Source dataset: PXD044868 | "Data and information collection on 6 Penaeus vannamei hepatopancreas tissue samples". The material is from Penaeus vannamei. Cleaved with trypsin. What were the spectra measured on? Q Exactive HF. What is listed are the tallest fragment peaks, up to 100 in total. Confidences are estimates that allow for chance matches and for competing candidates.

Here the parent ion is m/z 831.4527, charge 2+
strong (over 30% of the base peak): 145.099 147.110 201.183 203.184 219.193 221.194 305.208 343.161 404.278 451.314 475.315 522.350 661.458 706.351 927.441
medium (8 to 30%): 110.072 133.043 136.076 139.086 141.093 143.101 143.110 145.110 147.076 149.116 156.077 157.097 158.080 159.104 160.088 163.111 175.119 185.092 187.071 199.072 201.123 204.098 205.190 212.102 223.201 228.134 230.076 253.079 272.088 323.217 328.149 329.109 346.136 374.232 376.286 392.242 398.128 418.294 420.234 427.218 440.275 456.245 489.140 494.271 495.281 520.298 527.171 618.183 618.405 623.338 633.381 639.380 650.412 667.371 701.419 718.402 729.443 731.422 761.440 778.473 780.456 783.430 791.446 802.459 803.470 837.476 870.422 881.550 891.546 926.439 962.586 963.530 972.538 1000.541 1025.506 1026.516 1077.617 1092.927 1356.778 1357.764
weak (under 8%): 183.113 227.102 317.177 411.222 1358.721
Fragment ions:
y1: 451.314
y2: 522.350
y3: 650.412
y4: 778.473
y5: 891.546
y6: 962.586
y7: 1077.617
b2: 228.134
b3: 343.161
b4: 456.245
y3-NH3: 633.381
y4-NH3: 761.440
Interpretation: LNDLEDALQQAK[iTRAQ8plex] - 90%
Modifications: an iTRAQ 8-plex tag on K12 | Elemental formula: C64[13C]7H120N19[15N]O25 | Monoisotopic mass: 1660.8939 Da | Precursor mass error: -1.8 ppm | Explained intensity: 15% | Source protein: Keratin, type II cytoskeletal 1 (KRT1, P04264) | Species: Homo sapiens | Neutral mass: 1660.891 Da